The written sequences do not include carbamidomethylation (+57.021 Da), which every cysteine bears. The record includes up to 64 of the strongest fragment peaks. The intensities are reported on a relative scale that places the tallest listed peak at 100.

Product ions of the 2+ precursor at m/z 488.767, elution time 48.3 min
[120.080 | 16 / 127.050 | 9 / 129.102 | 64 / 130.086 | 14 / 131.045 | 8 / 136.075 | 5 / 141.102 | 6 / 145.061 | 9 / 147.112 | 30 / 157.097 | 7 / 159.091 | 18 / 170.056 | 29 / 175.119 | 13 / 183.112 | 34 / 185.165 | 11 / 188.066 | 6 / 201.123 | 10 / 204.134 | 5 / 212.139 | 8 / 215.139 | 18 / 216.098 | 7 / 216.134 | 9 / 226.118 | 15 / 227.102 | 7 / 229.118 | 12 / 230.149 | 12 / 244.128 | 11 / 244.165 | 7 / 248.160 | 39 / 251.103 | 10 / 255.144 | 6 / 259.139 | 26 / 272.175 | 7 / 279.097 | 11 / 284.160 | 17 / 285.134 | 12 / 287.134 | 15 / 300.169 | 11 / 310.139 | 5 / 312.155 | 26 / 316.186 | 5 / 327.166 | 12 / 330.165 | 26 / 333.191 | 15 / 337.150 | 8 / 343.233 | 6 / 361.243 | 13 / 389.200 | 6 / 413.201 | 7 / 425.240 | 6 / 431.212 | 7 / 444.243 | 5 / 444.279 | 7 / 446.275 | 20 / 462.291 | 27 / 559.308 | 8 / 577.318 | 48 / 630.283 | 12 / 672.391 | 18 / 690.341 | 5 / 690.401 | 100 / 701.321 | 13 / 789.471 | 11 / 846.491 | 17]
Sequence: (carb)-SGVLDTLTK
Confidence: 99%
Modified residues: carbamylation on the N-terminus | Molecular formula: C41H73N11O16 | Protein: c-Myc-binding protein (MYCBP, Q99417) | Protein positions: 21-29 | Protein's organism: Homo sapiens | Measured neutral mass: 975.519 Da
What each peak is: 147.112 (y1) | 248.160 (y2) | 361.243 (y3) | 462.291 (y4) | 577.318 (y5) | 690.401 (y6) | 789.471 (y7) | 846.491 (y8) | 131.045 (b1) | 188.066 (b2) | 287.134 (b3) | 129.102 (y1-H2O) | 130.086 (y1-NH3) | 230.149 (y2-H2O) | 343.233 (y3-H2O) | 444.279 (y4-H2O) | 559.308 (y5-H2O) | 672.391 (y6-H2O) | 170.056 (b2-H2O) | 259.139 (a3) | 157.097 (internal GV) | 201.123 (internal LD-CO) | 215.139 (internal TL) | 229.118 (internal LD) | 312.155 (internal LDT-H2O) | 316.186 (internal TLT) | 330.165 (internal LDT) | 431.212 (internal DTLT)

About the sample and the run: Sample: Homo sapiens. Recorded for this sample: clinical group: histologically normal; time: adult; material: monocytes; extract: basic reversed-phase peptide fractionation; method: basic reversed-phase fractionation, LTQ Orbitrap Elite; fraction: 10. Proteins were subjected to digestion with trypsin. The fragments were produced by HCD.